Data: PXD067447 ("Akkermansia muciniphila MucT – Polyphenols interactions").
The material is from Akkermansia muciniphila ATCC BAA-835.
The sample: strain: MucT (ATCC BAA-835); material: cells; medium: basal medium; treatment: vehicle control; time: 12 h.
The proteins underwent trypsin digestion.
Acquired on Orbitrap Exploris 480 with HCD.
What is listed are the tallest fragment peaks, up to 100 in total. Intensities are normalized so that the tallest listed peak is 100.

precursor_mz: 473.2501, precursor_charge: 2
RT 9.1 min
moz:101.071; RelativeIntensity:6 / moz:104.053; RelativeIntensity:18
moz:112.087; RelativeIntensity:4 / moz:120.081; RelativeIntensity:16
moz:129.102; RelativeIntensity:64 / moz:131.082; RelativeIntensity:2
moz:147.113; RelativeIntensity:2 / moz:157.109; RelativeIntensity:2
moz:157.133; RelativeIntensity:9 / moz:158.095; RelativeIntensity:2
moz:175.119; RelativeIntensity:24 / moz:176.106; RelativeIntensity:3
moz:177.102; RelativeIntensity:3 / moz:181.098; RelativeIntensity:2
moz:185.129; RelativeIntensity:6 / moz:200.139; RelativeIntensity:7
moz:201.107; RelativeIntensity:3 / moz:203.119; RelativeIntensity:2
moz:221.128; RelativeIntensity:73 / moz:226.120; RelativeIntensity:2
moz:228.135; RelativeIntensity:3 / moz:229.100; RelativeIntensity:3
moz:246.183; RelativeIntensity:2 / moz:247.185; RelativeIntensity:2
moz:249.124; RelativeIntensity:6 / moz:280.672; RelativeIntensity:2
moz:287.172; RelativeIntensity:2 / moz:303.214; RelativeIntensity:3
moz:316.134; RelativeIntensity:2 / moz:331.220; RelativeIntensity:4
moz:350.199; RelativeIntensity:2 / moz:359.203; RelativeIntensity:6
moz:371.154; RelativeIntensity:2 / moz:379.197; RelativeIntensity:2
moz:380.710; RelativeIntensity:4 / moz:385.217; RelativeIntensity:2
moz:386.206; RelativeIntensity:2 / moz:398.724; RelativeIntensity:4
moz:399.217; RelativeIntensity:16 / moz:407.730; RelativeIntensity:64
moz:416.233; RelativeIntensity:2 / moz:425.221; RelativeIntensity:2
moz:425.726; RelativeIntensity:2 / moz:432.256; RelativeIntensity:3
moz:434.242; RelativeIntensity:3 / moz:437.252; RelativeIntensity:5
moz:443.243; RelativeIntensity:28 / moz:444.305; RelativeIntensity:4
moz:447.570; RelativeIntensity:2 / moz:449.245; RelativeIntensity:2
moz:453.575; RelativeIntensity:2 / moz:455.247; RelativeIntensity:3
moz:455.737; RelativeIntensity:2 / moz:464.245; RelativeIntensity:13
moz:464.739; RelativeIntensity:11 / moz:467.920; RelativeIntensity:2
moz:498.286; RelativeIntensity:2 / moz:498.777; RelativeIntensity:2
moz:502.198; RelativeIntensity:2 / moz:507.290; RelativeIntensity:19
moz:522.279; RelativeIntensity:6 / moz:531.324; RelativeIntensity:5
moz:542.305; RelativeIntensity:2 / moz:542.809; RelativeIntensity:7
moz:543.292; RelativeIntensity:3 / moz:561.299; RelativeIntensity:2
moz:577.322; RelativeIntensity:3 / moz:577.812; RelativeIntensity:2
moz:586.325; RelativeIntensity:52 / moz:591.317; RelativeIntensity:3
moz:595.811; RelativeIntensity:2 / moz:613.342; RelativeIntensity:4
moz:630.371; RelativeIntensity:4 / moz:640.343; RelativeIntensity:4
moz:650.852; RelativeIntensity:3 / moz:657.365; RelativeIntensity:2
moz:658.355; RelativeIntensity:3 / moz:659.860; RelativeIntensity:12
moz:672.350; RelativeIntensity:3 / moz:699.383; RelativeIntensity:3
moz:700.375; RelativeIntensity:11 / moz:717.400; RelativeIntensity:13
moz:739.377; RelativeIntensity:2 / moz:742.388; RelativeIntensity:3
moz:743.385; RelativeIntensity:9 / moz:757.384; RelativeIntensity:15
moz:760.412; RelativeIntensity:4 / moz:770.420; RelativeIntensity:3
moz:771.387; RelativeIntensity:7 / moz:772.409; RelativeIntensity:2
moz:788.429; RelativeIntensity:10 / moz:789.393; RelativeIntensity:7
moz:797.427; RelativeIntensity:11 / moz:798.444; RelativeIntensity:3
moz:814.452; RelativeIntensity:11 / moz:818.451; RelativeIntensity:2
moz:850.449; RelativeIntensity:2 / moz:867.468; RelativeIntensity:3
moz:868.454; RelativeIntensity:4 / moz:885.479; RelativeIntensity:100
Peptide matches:
- MPSGEIRR	firm
Theoretical neutral mass: 944.4862 Da; Mass error: -0.6 ppm; Matched intensity: 31%; Bond coverage: 6 of 7; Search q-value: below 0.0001; Source protein: Large ribosomal subunit protein uL2 (rplB, B2UMT7); Protein positions: 176-183; Observed mass: 944.486 Da; Order not shown by the fragments: G4-E5
Explained peaks: immonium M (104.053); immonium R-NH3 (112.087); y1-H2O (157.109); y1-NH3 (158.095); y1 (175.119); a2 (201.107); b2 (229.100); b3 (316.134); y2 (331.220); y6-H2O++ (350.199); y6++ (359.203); PSGE internal (371.154); y7-H2O++ (398.724); y7-NH3++ (399.217); y7++ (407.730); y3 (444.305); p-H2O++ (464.245); p-NH3++ (464.739); b5 (502.198); y5-NH3 (613.342); y5 (630.371); PSGEIR internal (640.343); y6-H2O (699.383); y6-NH3 (700.375); y6 (717.400); a7 (743.385); b7 (771.387); y7-NH3 (797.427); y7 (814.452)
Apparently also in the isolation window: TFSAKPQEVERK (3+, m/z 473.92): y1 (147.113); b2 (249.124); y2 (303.214); y3 (432.256); y4 (531.324); y6 (788.429); y7 (885.479)